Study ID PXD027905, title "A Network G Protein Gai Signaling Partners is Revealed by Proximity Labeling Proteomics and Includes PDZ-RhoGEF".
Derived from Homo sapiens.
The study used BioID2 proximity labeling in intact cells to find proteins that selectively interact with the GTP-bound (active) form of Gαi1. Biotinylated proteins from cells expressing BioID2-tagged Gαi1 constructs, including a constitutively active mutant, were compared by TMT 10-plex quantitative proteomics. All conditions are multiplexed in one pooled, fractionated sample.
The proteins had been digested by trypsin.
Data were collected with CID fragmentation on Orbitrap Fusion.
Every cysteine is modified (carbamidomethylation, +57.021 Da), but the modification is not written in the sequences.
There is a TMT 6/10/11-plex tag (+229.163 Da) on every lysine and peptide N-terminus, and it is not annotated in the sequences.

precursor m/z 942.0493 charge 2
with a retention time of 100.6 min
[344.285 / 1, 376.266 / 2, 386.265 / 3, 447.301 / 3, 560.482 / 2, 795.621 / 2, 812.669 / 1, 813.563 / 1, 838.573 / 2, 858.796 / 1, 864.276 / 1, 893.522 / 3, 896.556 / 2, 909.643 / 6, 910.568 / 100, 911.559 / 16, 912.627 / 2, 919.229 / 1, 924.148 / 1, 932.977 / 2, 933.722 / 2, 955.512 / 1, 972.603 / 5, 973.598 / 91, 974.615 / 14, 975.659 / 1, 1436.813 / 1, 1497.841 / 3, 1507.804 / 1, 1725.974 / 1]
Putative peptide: RPGAALDPGCVLAK, very likely
Modifications: only the fixed ones
Calculated monoisotopic mass: 1882.0864 Da
Precursor mass error: -1.3 ppm
Share of listed intensity explained: 44%
Source protein: Acetyl-CoA carboxylase 1 (ACACA, Q13085)
Protein positions: 804-817
Species: Homo sapiens
Labelled peaks:
* 376.266 = y1
* 386.265 = b1
* 447.301 = y2
* 893.522 = b7-NH3
* 973.598 = y7
* 974.615 = y7 iso1
* 1436.813 = b12
* 1497.841 = y13
* 1507.804 = b13